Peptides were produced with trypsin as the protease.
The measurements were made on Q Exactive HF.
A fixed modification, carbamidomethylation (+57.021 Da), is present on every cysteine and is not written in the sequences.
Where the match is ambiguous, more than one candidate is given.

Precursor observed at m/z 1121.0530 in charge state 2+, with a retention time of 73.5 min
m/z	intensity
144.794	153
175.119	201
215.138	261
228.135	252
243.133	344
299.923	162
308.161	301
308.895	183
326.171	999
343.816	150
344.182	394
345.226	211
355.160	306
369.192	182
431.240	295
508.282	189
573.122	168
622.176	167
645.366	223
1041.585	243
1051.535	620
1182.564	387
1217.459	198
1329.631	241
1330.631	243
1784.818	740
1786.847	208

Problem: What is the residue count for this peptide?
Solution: 19 residues in total.

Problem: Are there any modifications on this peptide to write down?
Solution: Negative.

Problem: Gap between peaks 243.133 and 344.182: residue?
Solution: The peaks are 101.049 apart, matching threonine (T) with residue mass 101.048.

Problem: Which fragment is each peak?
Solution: 175.119 [y1 +R], 431.240 [y4 +GQA], 645.366 [y6 +TI], 1051.535 [y9 +GYW], 1182.564 [y10 +M], 1329.631 [y11 +F], 1784.818 [y15], 243.133 [b2 +EL], 344.182 [b3 +T], 326.171 [b3-18], 215.138 [a2], 355.160 [internal PEQ], 1330.631 [y11 iso1]

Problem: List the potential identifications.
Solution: ELTLPEQTFMGYWTIGQAR
Reliability: 99%
Other candidates: none found

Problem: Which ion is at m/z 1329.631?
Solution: The peak at m/z 1329.631 is y11: the last 11 residues (FMGYWTIGQAR), charge 1+.

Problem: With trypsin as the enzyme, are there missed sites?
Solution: None.

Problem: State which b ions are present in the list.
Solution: b2 and b3.

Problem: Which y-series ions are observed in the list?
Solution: y1, y4, y6, y9, y10, y11 and y15.